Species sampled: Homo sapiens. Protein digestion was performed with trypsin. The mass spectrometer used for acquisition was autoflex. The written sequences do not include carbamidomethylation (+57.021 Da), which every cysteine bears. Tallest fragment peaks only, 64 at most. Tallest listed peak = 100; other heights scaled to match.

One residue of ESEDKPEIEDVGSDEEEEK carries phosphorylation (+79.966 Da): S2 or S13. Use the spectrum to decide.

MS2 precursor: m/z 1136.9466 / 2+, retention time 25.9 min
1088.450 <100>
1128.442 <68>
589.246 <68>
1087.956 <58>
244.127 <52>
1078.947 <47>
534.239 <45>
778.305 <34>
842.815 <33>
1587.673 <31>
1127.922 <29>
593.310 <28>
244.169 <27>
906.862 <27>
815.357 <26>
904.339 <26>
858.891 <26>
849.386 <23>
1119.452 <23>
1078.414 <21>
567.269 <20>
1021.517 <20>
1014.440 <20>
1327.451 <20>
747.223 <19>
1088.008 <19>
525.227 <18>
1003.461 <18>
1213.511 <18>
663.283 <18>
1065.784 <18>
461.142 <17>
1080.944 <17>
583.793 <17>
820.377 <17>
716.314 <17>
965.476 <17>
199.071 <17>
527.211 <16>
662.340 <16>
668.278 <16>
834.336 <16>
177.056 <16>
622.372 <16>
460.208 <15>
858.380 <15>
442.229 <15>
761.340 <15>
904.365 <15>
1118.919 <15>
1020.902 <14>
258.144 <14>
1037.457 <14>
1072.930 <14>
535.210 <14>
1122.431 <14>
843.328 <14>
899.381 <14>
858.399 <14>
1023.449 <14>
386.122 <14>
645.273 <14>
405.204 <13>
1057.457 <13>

Putting the modification on S13 matches b5 at 589.246, y14++ at 842.815 and y15++ at 906.862; putting it on S2 does not. Result: site S13, ESEDKPEIEDVGS(+79.97)DEEEEK.

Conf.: almost certain, 99%
Fragment annotation: y3 405.20; y4 534.24; y5 663.28; y6 778.31; y14++ 842.82; y15++ 906.86; b5 589.25; b7 815.36; b9 1057.46; y2-H2O 258.14; y5-H2O 645.27; y8-H3PO4 904.37; y11-H2O 1327.45; y18-H3PO4++ 1023.45; b2-H2O 199.07; b6-H2O 668.28; precursor-H3PO4++ 1087.96; precursor-H2O++ 1127.92; precursor-NH3++ 1128.44; precursor-H3PO4++ isotope 1088.45